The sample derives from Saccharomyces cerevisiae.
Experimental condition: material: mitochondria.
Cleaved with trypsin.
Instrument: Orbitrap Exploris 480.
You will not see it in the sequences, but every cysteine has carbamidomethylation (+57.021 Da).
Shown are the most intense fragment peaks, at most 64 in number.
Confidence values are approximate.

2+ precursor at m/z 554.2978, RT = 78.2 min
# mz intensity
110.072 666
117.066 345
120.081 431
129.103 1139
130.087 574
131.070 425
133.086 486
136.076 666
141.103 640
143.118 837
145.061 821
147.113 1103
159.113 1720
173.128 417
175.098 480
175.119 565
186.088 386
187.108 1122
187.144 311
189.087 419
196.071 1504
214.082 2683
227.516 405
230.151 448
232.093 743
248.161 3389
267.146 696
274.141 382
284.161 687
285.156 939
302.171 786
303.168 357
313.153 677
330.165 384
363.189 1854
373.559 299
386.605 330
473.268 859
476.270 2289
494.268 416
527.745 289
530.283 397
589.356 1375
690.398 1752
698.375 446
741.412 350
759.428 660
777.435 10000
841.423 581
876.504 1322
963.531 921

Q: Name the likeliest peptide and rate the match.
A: GSSVSTILDTK, very strong, 99%

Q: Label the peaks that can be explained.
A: 117.066 -> a2, 129.103 -> y1-H2O, 130.087 -> y1-NH3, 145.061 -> b2, 147.113 -> y1, 159.113 -> int(SV-CO), 187.108 -> int(SV), 189.087 -> int(ST), 214.082 -> b3-H2O, 230.151 -> y2-H2O, 232.093 -> b3, 248.161 -> y2, 274.141 -> int(SSV), 284.161 -> int(STI-H2O), 302.171 -> int(STI), 313.153 -> b4-H2O, 330.165 -> int(LDT), 363.189 -> y3, 473.268 -> y9-H2O(2+), 476.270 -> y4, 589.356 -> y5, 690.398 -> y6, 759.428 -> y7-H2O, 777.435 -> y7, 876.504 -> y8, 963.531 -> y9

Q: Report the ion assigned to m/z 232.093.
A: At m/z 232.093 the ion is b3, which denotes the first 3 residues (GSS), charge 1+.